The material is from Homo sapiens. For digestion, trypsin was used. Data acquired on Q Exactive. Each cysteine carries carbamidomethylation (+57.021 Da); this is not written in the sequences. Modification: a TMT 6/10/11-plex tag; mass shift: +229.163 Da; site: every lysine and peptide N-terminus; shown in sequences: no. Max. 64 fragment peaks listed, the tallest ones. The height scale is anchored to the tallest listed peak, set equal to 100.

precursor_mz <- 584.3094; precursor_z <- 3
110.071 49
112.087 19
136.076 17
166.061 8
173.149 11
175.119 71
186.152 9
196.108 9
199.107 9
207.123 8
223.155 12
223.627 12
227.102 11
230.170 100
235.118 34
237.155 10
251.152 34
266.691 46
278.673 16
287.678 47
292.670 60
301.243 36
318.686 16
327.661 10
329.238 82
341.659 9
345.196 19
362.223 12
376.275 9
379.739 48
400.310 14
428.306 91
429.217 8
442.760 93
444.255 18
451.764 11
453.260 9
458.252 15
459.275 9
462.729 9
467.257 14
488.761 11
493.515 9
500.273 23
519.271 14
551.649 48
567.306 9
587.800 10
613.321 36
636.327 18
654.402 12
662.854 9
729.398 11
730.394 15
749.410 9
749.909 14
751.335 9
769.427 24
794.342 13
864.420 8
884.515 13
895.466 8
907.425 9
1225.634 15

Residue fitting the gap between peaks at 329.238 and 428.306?
The gap amounts to 99.068; the matching residue is valine (V) at residue mass 99.068.

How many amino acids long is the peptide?
11 residues long.

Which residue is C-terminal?
Arginine, R.

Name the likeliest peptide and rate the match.
VVPEDGS(+79.97)PEKR
Estimated probability: 99%

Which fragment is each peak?
112.087 [immonium R-NH3], 175.119 [y1], 199.107 [PE-CO internal], 227.102 [PE internal], 230.170 [cleaved tag], 266.691 [y2++], 301.243 [a1], 329.238 [b1], 379.739 [y4++], 400.310 [a2], 428.306 [b2], 442.760 [y6-H3PO4++], 500.273 [y7-H3PO4++], 551.649 [p-H3PO4+++], 613.321 [y9-H3PO4++], 654.402 [b4], 662.854 [y10-H3PO4++], 769.427 [b5], 884.515 [y6-H3PO4], 895.466 [b7-H3PO4], 1225.634 [y9-H3PO4]

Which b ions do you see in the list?
b1, b2, b4 and b5.

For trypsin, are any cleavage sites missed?
1 missed: after K10.

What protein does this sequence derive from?
A-kinase anchor protein 17A (AKAP17A, Q02040), residues 531 to 541.